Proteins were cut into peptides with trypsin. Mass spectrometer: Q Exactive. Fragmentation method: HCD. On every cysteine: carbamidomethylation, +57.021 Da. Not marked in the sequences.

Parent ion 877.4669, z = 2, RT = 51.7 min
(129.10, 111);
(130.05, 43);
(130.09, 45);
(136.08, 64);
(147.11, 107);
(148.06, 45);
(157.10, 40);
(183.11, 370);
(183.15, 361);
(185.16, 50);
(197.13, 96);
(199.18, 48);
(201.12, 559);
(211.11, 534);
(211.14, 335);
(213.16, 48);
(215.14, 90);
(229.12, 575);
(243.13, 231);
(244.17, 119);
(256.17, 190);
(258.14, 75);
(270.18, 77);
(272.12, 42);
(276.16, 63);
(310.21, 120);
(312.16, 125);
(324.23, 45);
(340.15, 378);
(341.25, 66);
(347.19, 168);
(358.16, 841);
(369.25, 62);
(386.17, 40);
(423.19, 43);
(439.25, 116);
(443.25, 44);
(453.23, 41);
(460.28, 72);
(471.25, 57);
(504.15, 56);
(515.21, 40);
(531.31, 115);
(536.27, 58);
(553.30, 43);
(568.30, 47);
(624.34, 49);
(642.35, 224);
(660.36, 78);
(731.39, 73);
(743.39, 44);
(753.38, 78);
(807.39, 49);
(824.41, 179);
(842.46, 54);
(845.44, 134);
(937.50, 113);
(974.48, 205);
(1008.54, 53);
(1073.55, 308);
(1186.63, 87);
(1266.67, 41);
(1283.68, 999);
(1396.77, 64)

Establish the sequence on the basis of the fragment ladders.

With m/z 877.4669 and charge 2+, the precursor has a neutral mass of 1752.919 Da.

y ions in order from the C-terminus, measured from water plus a proton (19.018):
y1 147.11: +128.09 = K
y2 276.16: +129.05 = E
y3 347.19: +71.03 = A
y4 460.28: +113.09 = L/I
y5 531.31: +71.03 = A
y6 660.36: +129.05 = E
y7 731.39: +71.03 = A
y8 845.44: +114.05 = N
y9 974.48: +129.04 = E
y10 1073.55: +99.07 = V
y11 1186.63: +113.08 = L/I
y12 1283.68: +97.05 = P
y13 1396.77: +113.09 = L/I
End of the y ladder to MH+: 357.16 = a stretch of undetermined residues

We read the b series from the N-terminus, starting from a proton (1.007):
b2 229.12: +228.11 = a gap consistent with D + L/I, or E + V, or M + P
b3 358.16: +129.04 = E
b4 471.25: +113.09 = L/I
b5 568.30: +97.05 = P

Result: (228.11 Da)ELPLVENAEALAEK, incomplete where a mass is shown. Read L as L or I.

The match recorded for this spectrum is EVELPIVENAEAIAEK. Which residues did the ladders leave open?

Gap 228.11 -> EV (228.111)
Total: 1752.915 Da calculated, 1752.919 Da from the precursor.

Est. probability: 0.99
Ion assignments:
- 129.10: y1-18
- 130.09: y1-17
- 147.11: y1
- 183.15: int(LP-28)
- 185.16: int(IV-28)
- 201.12: a2
- 211.11: b2-18
- 211.14: int(LP)
- 213.16: int(IV)
- 215.14: int(EL-28)
- 229.12: b2
- 243.13: int(EL)
- 256.17: int(AIA)
- 258.14: y2-18
- 272.12: int(AEA)
- 276.16: y2
- 310.21: int(PIV)
- 324.23: int(LPI)
- 340.15: b3-18
- 347.19: y3
- 358.16: b3
- 386.17: int(NAEA)
- 439.25: int(VELP)
- 443.25: y4-17
- 453.23: b4-18
- 460.28: y4
- 471.25: b4
- 531.31: y5
- 553.30: int(PIVEN)
- 568.30: b5
- 624.34: int(PIVENA)
- 642.35: y12^2
- 660.36: y6
- 731.39: y7
- 845.44: y8
- 974.48: y9
- 1073.55: y10
- 1186.63: y11
- 1266.67: y12-17
- 1283.68: y12
- 1396.77: y13